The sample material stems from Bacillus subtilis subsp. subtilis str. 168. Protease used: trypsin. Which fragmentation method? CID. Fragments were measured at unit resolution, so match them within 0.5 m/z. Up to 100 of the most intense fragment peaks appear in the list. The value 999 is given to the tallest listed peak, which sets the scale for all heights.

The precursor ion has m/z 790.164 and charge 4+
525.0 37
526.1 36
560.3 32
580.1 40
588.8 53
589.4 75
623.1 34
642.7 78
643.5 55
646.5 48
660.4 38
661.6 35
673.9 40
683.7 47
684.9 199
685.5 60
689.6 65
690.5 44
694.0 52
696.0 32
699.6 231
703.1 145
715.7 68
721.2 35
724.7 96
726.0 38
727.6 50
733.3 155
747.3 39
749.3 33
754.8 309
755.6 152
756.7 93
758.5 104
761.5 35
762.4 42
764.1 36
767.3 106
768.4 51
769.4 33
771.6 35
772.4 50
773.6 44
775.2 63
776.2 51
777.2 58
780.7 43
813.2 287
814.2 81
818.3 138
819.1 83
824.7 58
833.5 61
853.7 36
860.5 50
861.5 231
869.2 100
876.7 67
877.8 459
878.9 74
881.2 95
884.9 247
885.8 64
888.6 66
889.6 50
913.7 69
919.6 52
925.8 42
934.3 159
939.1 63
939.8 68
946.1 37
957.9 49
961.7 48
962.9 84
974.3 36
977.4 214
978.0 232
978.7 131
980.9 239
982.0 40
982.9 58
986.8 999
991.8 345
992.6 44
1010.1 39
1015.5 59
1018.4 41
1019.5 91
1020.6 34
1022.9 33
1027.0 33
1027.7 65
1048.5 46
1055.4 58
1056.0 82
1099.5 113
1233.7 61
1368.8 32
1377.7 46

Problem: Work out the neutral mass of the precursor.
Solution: Subtract 1.00728 from the m/z and multiply the result by 4: 3156.627 Da.

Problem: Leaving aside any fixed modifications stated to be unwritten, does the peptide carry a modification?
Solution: No, none to report.

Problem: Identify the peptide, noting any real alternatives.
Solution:
1. SIAMRTPGFSGADLENLLNEAALVAARQNK 99%

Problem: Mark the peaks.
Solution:
b(6): 660.4
y(13)++: 699.6
b(14)++: 703.1
y(21)+++: 733.3
b(15)-H2O++: 758.5
b(15)++: 767.3
y(15)++: 813.2
y(16)++: 877.8
b(17)++: 881.2
y(17)++: 934.3
y(27)+++: 962.9
y(28)+++: 986.8
y(18)++: 991.8
b(10): 1048.5
y(20)++: 1056.0
y(21)++: 1099.5